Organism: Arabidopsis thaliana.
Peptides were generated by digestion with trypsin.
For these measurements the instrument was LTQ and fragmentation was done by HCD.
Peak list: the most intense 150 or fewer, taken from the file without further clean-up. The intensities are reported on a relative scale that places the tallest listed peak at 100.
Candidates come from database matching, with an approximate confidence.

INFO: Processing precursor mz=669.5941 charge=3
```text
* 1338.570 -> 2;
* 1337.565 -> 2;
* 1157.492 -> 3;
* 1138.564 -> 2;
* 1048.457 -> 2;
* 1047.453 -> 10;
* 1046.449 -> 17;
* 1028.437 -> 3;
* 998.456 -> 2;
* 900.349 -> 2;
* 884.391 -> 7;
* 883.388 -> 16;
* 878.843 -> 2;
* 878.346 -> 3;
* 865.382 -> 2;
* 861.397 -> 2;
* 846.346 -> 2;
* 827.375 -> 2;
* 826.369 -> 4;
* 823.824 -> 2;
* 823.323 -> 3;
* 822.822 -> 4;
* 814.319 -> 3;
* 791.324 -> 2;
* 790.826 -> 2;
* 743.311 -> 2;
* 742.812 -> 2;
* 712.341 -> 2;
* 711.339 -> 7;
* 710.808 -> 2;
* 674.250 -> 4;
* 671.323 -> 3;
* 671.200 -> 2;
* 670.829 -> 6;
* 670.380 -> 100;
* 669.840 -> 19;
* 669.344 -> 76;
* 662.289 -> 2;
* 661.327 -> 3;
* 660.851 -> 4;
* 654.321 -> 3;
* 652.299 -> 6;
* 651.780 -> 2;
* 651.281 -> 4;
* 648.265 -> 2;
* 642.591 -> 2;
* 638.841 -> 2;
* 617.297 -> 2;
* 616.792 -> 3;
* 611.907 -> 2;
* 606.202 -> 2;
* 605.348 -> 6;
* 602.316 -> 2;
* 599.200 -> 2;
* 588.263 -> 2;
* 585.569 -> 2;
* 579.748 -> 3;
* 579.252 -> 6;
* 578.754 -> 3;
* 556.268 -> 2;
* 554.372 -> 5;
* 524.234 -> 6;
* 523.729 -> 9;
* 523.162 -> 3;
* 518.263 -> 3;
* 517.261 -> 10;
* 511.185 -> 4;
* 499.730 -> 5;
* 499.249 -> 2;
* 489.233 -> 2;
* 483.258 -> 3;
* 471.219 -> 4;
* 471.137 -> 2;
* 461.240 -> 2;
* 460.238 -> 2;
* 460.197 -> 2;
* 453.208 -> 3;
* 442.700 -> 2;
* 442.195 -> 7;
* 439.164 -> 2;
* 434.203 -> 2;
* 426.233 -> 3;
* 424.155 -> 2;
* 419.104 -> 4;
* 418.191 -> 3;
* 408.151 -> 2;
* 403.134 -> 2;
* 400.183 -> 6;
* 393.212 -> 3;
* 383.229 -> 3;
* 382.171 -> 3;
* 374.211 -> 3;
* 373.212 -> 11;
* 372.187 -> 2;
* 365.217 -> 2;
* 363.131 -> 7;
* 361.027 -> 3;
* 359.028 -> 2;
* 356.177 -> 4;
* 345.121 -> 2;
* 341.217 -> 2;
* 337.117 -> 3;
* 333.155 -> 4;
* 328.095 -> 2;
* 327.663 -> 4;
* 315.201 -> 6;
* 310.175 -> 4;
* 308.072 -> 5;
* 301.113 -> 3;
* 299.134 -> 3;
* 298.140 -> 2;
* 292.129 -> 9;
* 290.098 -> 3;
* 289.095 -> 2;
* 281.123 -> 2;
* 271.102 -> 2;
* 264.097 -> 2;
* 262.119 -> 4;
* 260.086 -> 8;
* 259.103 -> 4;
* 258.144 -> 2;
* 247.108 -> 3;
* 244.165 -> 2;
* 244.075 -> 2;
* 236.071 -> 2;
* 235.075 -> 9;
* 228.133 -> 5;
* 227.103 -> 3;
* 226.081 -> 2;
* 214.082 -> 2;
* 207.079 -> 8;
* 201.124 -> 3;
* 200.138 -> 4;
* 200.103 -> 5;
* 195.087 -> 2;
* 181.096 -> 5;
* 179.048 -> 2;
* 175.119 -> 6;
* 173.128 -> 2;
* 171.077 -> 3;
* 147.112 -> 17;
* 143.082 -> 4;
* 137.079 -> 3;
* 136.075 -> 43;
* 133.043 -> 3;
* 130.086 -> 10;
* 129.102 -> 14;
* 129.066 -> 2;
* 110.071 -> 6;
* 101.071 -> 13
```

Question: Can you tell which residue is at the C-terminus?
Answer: Lysine, symbol K.

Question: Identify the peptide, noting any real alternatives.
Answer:
1. M(+15.99)SQC(+57.02)M(+15.99)YQYGDGHGSPEK	very strong, 99%

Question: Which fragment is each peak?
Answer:
* 101.071 = imm. Q
* 110.071 = imm. H
* 129.102 = y1-H2O
* 130.086 = y1-NH3
* 133.043 = imm. C(cam)
* 136.075 = imm. Y
* 137.079 = imm. Y M+1
* 147.112 = y1
* 171.077 = b2-CH4SO
* 195.087 = internal GH
* 207.079 = a2
* 227.103 = internal PE
* 235.075 = b2
* 258.144 = y2-H2O
* 289.095 = internal QC(+57.02)
* 292.129 = internal YQ
* 299.134 = b3-CH4SO
* 308.072 = internal C(+57.02)M(+15.99)
* 327.663 = y6++
* 345.121 = b3-H2O
* 356.177 = y7++
* 363.131 = b3
* 373.212 = y3
* 374.211 = y3 M+1
* 439.164 = internal M(+15.99)YQ
* 442.195 = y9++
* 442.700 = y9++ M+1
* 460.238 = y4
* 471.137 = internal C(+57.02)M(+15.99)Y
* 499.249 = y5-H2O
* 517.261 = y5
* 518.263 = y5 M+1
* 523.162 = b4
* 523.729 = y10++
* 524.234 = y10++ M+1
* 578.754 = y11-H2O++
* 579.252 = y11-NH3++
* 606.202 = b5-CH4SO
* 654.321 = y6
* 710.808 = y13-CH4SO++
* 711.339 = y7
* 712.341 = y7 M+1
* 742.812 = y13++
* 743.311 = y13++ M+1
* 790.826 = y14-CH4SO++
* 791.324 = y14-CH4SO++ M+1
* 814.319 = y14-NH3++
* 822.822 = y14++
* 823.323 = y14++ M+1
* 823.824 = y14++ M+2
* 826.369 = y8
* 827.375 = y8 M+1
* 865.382 = y9-H2O
* 878.346 = y15-NH3++
* 878.843 = y15-NH3++ M+1
* 883.388 = y9
* 884.391 = y9 M+1
* 1028.437 = y10-H2O
* 1046.449 = y10
* 1047.453 = y10 M+1
* 1048.457 = y10 M+2
* 1157.492 = y11-NH3
* 1337.565 = y12
* 1338.570 = y12 M+1